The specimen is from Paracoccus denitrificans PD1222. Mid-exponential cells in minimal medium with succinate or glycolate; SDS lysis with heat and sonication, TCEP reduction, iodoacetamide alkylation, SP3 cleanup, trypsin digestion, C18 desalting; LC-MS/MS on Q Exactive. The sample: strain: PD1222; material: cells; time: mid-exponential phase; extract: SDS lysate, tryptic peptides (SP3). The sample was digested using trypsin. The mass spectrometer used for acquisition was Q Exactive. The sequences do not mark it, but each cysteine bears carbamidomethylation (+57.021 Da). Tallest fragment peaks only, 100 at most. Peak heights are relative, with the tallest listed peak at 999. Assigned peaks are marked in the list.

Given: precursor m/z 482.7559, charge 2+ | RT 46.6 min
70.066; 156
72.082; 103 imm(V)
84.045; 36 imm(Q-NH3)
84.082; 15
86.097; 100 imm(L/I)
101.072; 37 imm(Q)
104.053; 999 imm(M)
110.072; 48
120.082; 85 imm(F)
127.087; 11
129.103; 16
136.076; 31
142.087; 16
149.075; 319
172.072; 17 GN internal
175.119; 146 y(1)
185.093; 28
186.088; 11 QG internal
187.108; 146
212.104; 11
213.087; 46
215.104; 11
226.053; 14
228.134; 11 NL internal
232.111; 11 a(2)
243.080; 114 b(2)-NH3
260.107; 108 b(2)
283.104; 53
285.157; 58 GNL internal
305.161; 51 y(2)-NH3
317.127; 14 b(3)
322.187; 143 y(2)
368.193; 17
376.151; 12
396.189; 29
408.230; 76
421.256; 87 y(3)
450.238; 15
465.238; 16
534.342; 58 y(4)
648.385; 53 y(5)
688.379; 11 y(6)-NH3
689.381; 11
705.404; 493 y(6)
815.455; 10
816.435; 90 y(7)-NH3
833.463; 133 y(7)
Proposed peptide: MQGNLVFR (99%)
Mods: none
Calculated monoisotopic mass: 963.4960 Da
Matched intensity: 73%
Bonds covered: 7 of 7
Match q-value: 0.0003
Protein: Beta-ketoacyl-[acyl-carrier-protein] synthase III (fabH, A1B364)
Location: 213-220
Species: Paracoccus denitrificans
Neutral mass: 963.497 Da
Stretches of unproven order: none